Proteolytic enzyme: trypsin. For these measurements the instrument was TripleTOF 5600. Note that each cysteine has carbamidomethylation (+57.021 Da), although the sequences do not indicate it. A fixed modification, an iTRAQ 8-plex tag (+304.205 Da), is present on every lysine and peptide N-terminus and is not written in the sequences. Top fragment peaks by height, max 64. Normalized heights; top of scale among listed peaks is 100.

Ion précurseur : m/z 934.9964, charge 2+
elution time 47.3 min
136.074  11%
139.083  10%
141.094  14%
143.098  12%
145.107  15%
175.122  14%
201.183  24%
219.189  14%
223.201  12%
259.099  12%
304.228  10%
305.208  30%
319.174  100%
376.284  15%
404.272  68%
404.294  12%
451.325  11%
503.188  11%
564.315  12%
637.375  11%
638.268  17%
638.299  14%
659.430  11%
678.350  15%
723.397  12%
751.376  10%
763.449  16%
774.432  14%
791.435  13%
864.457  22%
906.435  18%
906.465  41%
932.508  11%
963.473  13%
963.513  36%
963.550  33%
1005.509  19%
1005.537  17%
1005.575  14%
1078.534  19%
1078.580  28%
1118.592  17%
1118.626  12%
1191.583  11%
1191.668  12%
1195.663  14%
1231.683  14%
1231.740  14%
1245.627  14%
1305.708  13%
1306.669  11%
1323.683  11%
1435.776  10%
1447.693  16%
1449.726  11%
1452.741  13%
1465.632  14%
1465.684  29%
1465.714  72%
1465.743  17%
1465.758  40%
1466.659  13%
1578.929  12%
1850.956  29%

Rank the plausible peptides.
VCNLDVILGFDGSR
Probability: 0.99
Alternatives: none found

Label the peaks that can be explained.
319.17 [y3], 376.28 [a1], 503.19 [CNLD internal], 564.32 [b2], 638.30 [y6], 678.35 [b3], 751.38 [y7], 791.44 [b4], 864.46 [y8], 906.47 [b5], 963.51 [y9], 1005.54 [b6], 1078.53 [y10], 1118.63 [b7], 1231.68 [b8], 1435.78 [b10], 1447.69 [y13-H2O], 1465.71 [y13]